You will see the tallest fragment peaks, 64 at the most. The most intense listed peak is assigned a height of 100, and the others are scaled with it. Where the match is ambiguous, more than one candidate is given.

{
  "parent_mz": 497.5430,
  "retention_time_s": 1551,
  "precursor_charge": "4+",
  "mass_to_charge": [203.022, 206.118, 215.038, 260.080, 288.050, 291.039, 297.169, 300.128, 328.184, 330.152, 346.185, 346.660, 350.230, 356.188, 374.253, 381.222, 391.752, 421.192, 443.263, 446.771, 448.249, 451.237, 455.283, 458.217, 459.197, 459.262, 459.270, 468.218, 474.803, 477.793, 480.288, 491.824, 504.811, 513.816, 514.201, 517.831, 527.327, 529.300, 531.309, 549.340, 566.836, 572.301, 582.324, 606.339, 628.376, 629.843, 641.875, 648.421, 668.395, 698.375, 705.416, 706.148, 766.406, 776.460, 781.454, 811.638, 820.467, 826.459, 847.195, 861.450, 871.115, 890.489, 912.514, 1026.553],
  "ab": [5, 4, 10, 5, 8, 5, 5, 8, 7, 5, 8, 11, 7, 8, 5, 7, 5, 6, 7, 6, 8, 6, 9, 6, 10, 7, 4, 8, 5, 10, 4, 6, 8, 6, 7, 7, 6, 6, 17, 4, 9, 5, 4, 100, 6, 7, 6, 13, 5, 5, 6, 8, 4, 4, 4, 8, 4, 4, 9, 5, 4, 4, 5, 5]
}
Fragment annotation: 346.185 [y3]; 455.283 [b8-H2O^2]; 459.270 [y4]; 504.811 [b9-H2O^2]; 513.816 [b9^2]; 531.309 [internal-FLRN]; 549.340 [b10^2]; 606.339 [y5]; 641.875 [b12^2]; 890.489 [y8]
Top hit: KKNKDIVTVANAVFLRNG
Match confidence: probable
PTMs: none
Calculated monoisotopic mass: 1986.1374 Da
Precursor mass error: +2.7 ppm
Explained intensity: 33%
Bond coverage: 6 of 17
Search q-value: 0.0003
From protein: Glia-derived nexin (Serpine2, Q07235)
Protein positions: 102-119
Taxon: Mus musculus
Observed mass: 1986.143 Da
Order taken from the database: K1-V9, N11-A12, R16-G18

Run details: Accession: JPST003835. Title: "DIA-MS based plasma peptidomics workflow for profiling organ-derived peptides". Material from Mus musculus was analysed. Sample conditions: material: hippocampus; extract: endogenous peptide extract. The peptides were measured without protease digestion. These spectra were measured on timsTOF HT.